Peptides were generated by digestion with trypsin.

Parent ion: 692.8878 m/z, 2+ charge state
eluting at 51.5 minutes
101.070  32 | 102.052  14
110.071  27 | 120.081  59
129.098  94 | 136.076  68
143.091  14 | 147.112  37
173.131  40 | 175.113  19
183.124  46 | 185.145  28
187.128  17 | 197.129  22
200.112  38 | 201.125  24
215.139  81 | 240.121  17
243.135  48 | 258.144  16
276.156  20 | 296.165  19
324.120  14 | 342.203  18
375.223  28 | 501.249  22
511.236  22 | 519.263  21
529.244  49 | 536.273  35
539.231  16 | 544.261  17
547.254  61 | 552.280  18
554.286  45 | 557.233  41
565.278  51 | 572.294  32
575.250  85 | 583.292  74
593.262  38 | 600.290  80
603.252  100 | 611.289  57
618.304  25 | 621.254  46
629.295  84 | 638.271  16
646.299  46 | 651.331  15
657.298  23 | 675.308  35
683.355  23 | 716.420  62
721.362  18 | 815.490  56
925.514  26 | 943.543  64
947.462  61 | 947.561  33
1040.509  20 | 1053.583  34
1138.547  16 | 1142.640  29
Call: ELAQQVLEVVEK
P(correct): 99%
Also possible: -
Modifications: none | Formula: C61H105N15O21 | Cleavages seen: 7 of 11 | Order not fixed by the main ion series: E1-L2, A3-Q4, L7-V9
Explained peaks:
  215.139 a2
  943.543 y8
  716.420 y6
  815.490 y7
  243.135 b2
  147.112 y1
  1053.583 y9-18
  101.070 immonium Q
  1142.640 y10
  375.223 y3
  276.156 y2
  296.165 b3-18
  342.203 int. VLE
  552.280 b5-18
  258.144 y2-18